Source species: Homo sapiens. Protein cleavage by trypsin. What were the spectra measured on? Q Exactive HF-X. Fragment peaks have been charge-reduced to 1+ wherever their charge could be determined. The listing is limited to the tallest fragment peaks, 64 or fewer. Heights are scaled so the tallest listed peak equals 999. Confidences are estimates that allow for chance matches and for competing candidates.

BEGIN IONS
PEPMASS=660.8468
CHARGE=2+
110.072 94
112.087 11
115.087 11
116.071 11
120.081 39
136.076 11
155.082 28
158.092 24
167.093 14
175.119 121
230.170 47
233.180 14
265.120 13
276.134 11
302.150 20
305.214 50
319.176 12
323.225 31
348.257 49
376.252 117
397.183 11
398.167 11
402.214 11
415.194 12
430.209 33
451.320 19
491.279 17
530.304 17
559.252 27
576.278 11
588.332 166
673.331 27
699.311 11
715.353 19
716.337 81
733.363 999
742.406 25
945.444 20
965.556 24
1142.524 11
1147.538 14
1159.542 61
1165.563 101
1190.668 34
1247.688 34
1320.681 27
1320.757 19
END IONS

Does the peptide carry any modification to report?
Yes. Mods: a TMTpro tag on the N-terminus.

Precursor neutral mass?
It comes to 1319.679 Da, via (m/z − 1.00728) × 2.

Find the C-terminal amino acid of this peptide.
Arginine, symbol R.

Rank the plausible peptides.
(+304.21)-APDPGFQER - 0.95

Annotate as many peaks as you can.
175.119 [y1+] | 733.363 [y6+] | 945.444 [y8+] | 376.252 [b1+] | 588.332 [b3+] | 742.406 [b5+] | 158.092 [y1-NH3+] | 415.194 [y3-NH3+] | 715.353 [y6-H2O+] | 716.337 [y6-NH3+] | 348.257 [a1+] | 1320.681 [p+] | 155.082 [int PG] | 276.134 [int FQ] | 302.150 [int PGF] | 430.209 [int PGFQ] | 559.252 [int PGFQE] | 112.087 [immonium R-NH3] | 120.081 [immonium F] | 305.214 [intact tag]

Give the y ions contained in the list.
y1, y6 and y8.

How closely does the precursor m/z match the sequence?
The expected m/z is 660.8470, making the error -0.3 ppm.

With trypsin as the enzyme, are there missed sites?
None present.

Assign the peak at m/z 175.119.
Assignment for m/z 175.119: y1+, i.e. the last residue (R), charge 1+.